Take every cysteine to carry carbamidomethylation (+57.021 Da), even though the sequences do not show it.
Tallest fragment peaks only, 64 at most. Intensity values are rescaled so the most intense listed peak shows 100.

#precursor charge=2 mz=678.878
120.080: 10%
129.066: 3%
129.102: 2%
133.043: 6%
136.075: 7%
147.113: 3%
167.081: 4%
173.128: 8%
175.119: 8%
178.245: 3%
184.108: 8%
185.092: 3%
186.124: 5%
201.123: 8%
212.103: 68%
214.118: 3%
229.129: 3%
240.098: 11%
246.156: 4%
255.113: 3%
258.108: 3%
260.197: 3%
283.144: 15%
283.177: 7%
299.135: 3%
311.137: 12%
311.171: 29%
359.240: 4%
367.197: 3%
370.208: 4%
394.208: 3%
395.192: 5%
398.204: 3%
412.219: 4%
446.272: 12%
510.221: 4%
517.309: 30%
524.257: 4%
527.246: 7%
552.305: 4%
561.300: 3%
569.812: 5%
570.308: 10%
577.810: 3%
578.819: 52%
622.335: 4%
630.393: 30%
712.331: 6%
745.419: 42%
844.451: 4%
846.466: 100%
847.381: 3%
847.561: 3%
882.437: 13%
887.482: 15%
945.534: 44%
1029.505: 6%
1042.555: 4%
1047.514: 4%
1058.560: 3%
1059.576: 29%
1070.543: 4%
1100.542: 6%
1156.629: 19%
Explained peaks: 846.466 -> y8, 212.103 -> int PN, 578.819 -> y11++, 945.534 -> y9, 745.419 -> y7, 630.393 -> y6, 517.309 -> y5, 1059.576 -> y10, 311.171 -> int PNV, 1156.629 -> y11, 446.272 -> y4, 570.308 -> y11-NH3++, 184.108 -> int PN-CO, 175.119 -> y1, 173.128 -> a2, 201.123 -> b2, 527.246 -> int PNVTD, 569.812 -> y11-H2O++, 186.124 -> int NV-CO, 395.192 -> b4-NH3, 412.219 -> b4, 246.156 -> y2, 167.081 -> int SP-H2O, 359.240 -> y3, 622.335 -> y12++, 1042.555 -> y10-NH3, 229.129 -> y2-NH3, 398.204 -> int SPNV, 185.092 -> int SP, 214.118 -> int NV, 394.208 -> b4-H2O, 299.135 -> int SPN
Potential peptides:
* LSPNVTDIASIAR: 99%
Molecular formula: C58H101N17O20
Calculated mass: 1355.7409 Da
Explained intensity: 76%
Bond coverage: 12 of 12
Source protein: Dihydroorotate dehydrogenase (pyrD, A0A2G9IET6)
Neutral mass: 1355.741 Da

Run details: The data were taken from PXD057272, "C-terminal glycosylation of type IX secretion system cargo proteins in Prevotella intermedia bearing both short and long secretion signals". Sample: Prevotella intermedia ATCC 25611 = DSM 20706. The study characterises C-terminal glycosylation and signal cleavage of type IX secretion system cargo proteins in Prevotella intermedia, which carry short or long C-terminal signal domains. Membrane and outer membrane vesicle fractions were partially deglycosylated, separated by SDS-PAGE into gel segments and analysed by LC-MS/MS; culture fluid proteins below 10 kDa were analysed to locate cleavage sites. Recorded for this sample: strain: ATCC 25611; medium: brain-heart infusion and tryptic soy broth with hemin, vitamin K and cysteine; time: 24 h growth. Proteins were proteolysed with trypsin. Data acquired on Orbitrap Fusion Lumos.